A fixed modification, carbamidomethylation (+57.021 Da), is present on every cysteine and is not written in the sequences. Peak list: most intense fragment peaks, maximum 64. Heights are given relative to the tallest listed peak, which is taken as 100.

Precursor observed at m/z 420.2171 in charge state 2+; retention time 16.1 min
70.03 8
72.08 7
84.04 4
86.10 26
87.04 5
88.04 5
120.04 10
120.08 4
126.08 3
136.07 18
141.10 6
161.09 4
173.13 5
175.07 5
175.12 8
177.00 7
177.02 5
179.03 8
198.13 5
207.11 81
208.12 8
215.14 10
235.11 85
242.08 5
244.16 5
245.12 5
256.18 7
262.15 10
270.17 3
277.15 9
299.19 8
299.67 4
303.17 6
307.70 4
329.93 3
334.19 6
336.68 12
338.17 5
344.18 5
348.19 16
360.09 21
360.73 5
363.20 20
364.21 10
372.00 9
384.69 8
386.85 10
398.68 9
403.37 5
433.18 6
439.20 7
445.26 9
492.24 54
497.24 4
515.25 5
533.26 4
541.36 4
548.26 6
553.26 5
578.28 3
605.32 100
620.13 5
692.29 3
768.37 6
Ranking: {"AYLETSR": "very high, 98%"}
Modifications: none
Elemental formula: C36H58N10O13
Calculated monoisotopic mass: 838.4185 Da
Precursor mass error: +1.4 ppm
Explained intensity: 60%
Backbone bonds with an ion: 6 of 6
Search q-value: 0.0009
Protein match: Quinone oxidoreductase-like protein (L484_020497, W9S0M4)
Neutral mass: 838.420 Da
Specificity: one end was not made by the enzyme
Order not shown by the fragments: none
Explained peaks:
605.32 y5+
235.11 b2+
207.11 a2+
492.24 y4+
86.10 imm. L/I
363.20 y3+
136.07 imm. Y
348.19 b3+
262.15 y2+
175.12 y1+
384.69 y6++
768.37 y6+
303.17 y5++
245.12 y2-NH3+
344.18 internal LET
84.04 imm. E-H2O
578.28 b5+

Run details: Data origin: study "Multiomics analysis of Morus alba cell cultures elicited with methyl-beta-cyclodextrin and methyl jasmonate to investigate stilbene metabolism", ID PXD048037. Derived from Morus alba. Experimental condition: material: suspension culture cells; extract: total protein, phenol extraction, tryptic digest. Peptides were produced with trypsin as the protease. The mass spectrometer used was 6550 iFunnel Q-TOF LC/MS, with CID as the fragmentation method.